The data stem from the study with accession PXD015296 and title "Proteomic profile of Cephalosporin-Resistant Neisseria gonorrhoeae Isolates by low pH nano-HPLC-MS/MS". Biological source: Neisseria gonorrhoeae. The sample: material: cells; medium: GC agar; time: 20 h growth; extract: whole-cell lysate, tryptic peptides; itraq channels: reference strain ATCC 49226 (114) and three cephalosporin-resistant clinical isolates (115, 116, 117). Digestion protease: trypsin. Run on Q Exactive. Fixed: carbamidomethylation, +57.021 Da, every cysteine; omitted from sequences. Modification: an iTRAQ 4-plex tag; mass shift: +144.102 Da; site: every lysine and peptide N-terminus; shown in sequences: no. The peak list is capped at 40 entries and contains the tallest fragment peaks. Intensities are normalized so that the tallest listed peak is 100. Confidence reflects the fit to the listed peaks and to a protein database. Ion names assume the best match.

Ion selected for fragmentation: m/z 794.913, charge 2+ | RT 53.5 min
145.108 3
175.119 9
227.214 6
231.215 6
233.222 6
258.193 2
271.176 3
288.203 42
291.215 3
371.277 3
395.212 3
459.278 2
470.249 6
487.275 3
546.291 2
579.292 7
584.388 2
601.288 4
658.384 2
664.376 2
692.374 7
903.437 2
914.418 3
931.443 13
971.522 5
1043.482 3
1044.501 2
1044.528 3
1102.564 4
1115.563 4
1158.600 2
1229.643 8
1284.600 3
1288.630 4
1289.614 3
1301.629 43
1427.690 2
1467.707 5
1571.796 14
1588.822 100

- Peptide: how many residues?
  Residue count: 13.

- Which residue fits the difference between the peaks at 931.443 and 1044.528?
  The gap comes to 113.085. The residue that fits is leucine or isoleucine (L/I), residue mass 113.084.

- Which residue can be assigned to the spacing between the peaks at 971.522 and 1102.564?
  That is a gap of 131.042, so it matches methionine (M) (residue mass 131.040).

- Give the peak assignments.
  175.119 y1 +R, 288.203 y2 +L, 658.384 y6, 971.522 y9 +PSE, 1102.564 y10 +M, 1288.630 y12 +GE, 487.275 b3 +RGE, 931.443 b7, 1044.528 b8 +I, 1115.563 b9 +A, 1301.629 b11 +AD, 271.176 y2-NH3, 470.249 b3-NH3, 601.288 b4-NH3, 914.418 b7-NH3, 1284.600 b11-NH3, 459.278 a3, 1588.822 precursor, 145.108 cleaved tag

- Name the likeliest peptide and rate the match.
  1) RGEMPSEIAADLR (prob. 0.99)